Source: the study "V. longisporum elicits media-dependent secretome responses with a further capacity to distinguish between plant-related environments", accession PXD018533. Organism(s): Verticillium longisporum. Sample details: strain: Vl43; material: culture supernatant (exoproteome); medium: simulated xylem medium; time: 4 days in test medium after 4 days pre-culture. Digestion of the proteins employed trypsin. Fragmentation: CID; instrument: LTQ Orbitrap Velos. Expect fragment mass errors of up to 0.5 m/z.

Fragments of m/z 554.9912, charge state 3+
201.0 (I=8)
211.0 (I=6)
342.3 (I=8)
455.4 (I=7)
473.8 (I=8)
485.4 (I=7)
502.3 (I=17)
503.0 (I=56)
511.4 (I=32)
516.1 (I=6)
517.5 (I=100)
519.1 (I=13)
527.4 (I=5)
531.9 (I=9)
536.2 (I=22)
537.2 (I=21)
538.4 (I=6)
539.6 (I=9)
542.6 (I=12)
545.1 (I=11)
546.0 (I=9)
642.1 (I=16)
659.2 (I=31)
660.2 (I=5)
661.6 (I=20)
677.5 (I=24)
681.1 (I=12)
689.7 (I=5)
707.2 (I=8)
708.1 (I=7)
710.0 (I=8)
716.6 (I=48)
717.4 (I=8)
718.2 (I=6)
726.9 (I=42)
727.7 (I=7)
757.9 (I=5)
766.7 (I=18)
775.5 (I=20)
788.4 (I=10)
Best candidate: LPVAYDIHGNKIPIL
Confidence: low, 50%
Other possibilities: LPVAYDIHGNKIPLL, low, 50%
The sequence fits with Ile and with Leu.
Neutral mass: 1661.952 Da
Peak assignments (best match): 517.5 -> y14³⁺, 503.0 -> y9²⁺, 726.9 -> y13²⁺, 511.4 -> b14³⁺, 659.2 -> b6, 677.5 -> y12²⁺, 775.5 -> y14²⁺, 661.6 -> b12²⁺, 766.7 -> b14²⁺ or y14-H2O²⁺, 642.1 -> y11²⁺, 531.9 -> b10-H2O²⁺, 710.0 -> b13²⁺, 342.3 -> y3, 211.0 -> b2, 660.2 -> b6 13C